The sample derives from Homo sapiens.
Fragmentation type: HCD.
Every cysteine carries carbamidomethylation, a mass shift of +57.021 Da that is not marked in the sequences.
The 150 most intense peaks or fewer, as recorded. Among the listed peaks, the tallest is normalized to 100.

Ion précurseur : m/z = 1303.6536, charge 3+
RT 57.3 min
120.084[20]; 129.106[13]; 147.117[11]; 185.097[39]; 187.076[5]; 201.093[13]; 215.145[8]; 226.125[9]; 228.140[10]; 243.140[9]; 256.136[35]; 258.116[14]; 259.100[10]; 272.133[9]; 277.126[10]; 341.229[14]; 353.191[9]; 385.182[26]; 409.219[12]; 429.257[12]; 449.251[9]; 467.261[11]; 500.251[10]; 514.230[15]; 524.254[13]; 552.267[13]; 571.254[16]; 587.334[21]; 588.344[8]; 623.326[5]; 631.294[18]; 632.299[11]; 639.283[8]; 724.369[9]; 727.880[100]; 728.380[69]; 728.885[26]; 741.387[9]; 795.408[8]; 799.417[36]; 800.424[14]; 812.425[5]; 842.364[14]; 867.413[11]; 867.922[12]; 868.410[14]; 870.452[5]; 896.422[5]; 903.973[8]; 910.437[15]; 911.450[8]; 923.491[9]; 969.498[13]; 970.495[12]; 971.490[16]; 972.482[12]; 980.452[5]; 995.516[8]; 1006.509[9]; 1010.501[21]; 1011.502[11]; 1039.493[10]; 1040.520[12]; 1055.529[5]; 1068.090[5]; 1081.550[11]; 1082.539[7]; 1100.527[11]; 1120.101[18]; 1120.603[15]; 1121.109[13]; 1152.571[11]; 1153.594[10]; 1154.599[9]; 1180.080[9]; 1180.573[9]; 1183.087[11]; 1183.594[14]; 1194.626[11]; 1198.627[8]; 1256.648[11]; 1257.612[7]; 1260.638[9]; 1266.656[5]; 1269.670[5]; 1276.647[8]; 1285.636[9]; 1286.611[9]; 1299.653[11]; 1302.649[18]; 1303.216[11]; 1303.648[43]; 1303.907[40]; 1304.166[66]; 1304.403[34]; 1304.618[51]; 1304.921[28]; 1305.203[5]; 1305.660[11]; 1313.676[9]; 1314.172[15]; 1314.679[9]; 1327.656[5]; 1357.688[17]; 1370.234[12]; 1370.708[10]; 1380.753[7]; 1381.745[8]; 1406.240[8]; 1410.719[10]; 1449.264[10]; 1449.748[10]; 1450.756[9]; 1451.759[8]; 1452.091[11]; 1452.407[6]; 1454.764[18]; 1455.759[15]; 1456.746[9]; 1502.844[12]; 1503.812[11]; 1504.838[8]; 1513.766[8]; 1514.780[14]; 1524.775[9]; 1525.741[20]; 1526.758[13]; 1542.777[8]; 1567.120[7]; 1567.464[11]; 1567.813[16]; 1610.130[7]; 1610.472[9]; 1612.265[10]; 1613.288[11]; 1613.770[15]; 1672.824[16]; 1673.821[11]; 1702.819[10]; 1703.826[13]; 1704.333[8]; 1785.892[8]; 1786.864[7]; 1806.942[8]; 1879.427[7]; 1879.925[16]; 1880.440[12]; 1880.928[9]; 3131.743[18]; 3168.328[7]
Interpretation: RELEELLESALDDFDKAKPSPAPPSTTTAPDASGPQK [60%]
Peak identities:
m/z 120.084: F immonium
m/z 147.117: y1
m/z 256.136: b4-NH3++
m/z 429.257: y4
m/z 727.880: y15++
m/z 728.380: y15++ isotope
m/z 728.885: y15++ 2nd isotope
m/z 799.417: y8
m/z 800.424: y8 isotope
m/z 870.452: y9
m/z 903.973: y19++
m/z 971.490: y10
m/z 995.516: b8-NH3
m/z 1055.529: y11-NH3
m/z 1081.550: b9-H2O
m/z 1082.539: b9-NH3
m/z 1152.571: b10-H2O
m/z 1153.594: b10-NH3
m/z 1154.599: b10-NH3 isotope
m/z 1198.627: y24++
m/z 1260.638: y13
m/z 1266.656: b11-NH3
m/z 1276.647: b23++
m/z 1357.688: y14
m/z 1410.719: b26-NH3++
m/z 1513.766: b13
m/z 1514.780: b13 isotope
m/z 1525.741: y16
m/z 1806.942: y19